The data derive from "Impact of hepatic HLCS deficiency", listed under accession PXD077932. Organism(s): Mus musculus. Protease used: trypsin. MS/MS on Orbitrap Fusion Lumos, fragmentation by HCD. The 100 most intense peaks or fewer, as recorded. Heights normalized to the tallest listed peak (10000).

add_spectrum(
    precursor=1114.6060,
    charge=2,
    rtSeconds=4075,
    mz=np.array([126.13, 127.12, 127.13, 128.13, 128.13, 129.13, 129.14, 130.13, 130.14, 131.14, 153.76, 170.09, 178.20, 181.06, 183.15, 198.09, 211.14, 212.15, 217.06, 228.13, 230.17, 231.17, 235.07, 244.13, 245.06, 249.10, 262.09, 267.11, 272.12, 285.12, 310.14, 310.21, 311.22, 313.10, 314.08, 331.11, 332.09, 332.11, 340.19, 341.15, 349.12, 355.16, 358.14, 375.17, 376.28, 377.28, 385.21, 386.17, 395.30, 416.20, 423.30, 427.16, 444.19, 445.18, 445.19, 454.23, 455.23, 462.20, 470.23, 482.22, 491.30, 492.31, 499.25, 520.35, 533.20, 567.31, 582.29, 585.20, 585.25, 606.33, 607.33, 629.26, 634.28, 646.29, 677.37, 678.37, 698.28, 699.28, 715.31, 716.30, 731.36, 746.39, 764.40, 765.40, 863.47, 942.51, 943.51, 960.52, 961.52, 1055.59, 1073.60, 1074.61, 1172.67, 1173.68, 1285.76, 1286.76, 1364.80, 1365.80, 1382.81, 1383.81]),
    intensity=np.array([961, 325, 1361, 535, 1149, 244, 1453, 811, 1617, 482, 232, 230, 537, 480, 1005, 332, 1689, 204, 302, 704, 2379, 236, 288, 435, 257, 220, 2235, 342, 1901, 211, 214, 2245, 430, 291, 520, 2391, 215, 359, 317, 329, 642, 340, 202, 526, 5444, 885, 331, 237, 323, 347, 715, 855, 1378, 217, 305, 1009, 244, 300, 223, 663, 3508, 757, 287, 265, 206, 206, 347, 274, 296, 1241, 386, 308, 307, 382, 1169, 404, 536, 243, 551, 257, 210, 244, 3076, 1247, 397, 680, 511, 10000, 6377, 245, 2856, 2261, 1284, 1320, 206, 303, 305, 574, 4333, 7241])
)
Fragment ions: 376.28 (y1+ +K(tmt)) | 491.30 (y2+ +D) | 606.33 (y3+ +D) | 677.37 (y4+ +A) | 764.40 (y5+ +S) | 863.47 (y6+ +V) | 960.52 (y7+ +P) | 1073.60 (y8+ +L) | 1172.67 (y9+ +V) | 1285.76 (y10+ +I) | 1382.81 (y11+ +P) | 272.12 (b3+ +DGV) | 385.21 (b4+ +I) | 499.25 (b5+ +N) | 646.29 (b6+ +M(ox)) | 746.39 (y5-H2O+) | 942.51 (y7-H2O+) | 1055.59 (y8-H2O+) | 1364.80 (y11-H2O+) | 482.22 (b5-NH3+) | 582.29 (b6-CH4SO+) | 629.26 (b6-NH3+) | 715.31 (b7-H2O+) | 244.13 (a3+) | 183.15 (int IP-CO) | 211.14 (int IP) | 217.06 (int M(ox)S-H2O) | 228.13 (int IN) | 235.07 (int M(ox)S) | 262.09 (int NM(ox)) | 310.21 (int PIV) | 331.11 (int NM(ox)S-H2O) | 349.12 (int NM(ox)S) | 375.17 (int INM(ox)) | 423.30 (int IPIV) | 462.20 (int INM(ox)S) | 470.23 (int PVSAD) | 520.35 (int PIVLP) | 585.25 (int PVSADD) | 230.17 (whole tag) | 126.13 (tag reporter) | 127.12 (tag reporter) | 127.13 (tag reporter) | 128.13 (tag reporter) | 128.13 (tag reporter) | 129.13 (tag reporter) | 129.14 (tag reporter) | 130.13 (tag reporter) | 130.14 (tag reporter) | 131.14 (tag reporter) | 212.15 (int IP 13C) | 231.17 (whole tag 13C) | 311.22 (int PIV 13C) | 332.11 (int NM(ox)S-H2O 13C) | 377.28 (y1+ 13C) | 492.31 (y2+ 13C) | 607.33 (y3+ 13C) | 678.37 (y4+ 13C) | 765.40 (y5+ 13C) | 943.51 (y7-H2O+ 13C) | 961.52 (y7+ 13C) | 1074.61 (y8+ 13C) | 1173.68 (y9+ 13C) | 1286.76 (y10+ 13C) | 1383.81 (y11+ 13C)
Proposed sequence: DGVINM(ox)SIPIVLPVSADDK(tmt) (99%)
Molecular formula: C95[13C]4H167N22[15N]O32S
Calculated mass: 2227.1973 Da
Explained intensity: 87%
Backbone bonds with an ion: 15 of 18
Residues whose order the peaks leave open: D1-V3, S7-I8